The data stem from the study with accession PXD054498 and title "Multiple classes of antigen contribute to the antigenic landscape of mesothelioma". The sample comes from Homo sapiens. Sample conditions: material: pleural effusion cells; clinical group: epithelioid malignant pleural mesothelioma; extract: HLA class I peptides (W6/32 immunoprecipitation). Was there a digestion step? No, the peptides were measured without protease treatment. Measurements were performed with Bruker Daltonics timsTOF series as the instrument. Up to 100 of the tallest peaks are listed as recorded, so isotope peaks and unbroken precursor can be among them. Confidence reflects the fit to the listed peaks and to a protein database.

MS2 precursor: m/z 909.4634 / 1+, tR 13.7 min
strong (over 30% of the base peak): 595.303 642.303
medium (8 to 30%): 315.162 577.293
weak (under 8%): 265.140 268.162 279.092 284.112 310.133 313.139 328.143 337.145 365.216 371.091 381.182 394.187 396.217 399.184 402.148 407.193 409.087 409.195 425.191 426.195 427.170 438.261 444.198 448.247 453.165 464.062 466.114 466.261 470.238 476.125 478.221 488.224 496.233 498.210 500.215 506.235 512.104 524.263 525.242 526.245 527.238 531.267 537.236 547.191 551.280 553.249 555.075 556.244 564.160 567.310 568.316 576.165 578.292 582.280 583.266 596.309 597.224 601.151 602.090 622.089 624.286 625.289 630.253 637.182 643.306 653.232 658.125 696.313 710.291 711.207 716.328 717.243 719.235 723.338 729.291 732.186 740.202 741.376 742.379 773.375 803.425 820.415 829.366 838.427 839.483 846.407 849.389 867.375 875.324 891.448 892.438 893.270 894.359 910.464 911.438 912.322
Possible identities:
* APVPTEPQA	firm, 99%
Formula: C40H64N10O14
Calculated mass: 908.4603 Da
Precursor error: -4.6 ppm
Bond coverage: 7 of 8
Neutral mass: 908.456 Da
Order not fixed by the main ion series: P7-Q8
Matched peaks: {"268.162": "b3+", "310.133": "int(PTE-H2O)", "315.162": "y3+", "328.143": "int(PTE)", "365.216": "b4+", "426.195": "y4-H2O+", "427.170": "y4-NH3+", "438.261": "a5+", "444.198": "y4+", "448.247": "b5-H2O+", "466.261": "b5+", "524.263": "int(PVPTE)", "527.238": "y5-H2O+", "553.249": "int(PTEPQ)", "567.310": "a6+", "568.316": "a6+ iso1", "577.293": "b6-H2O+", "578.292": "b6-H2O+ iso1", "595.303": "b6+", "596.309": "b6+ iso1", "624.286": "y6-H2O+", "625.289": "y6-H2O+ iso1", "642.303": "y6+", "643.306": "y6+ iso1", "741.376": "y7+", "742.379": "y7+ iso1", "820.415": "b8+", "838.427": "y8+", "891.448": "p-H2O+", "892.438": "p-NH3+"}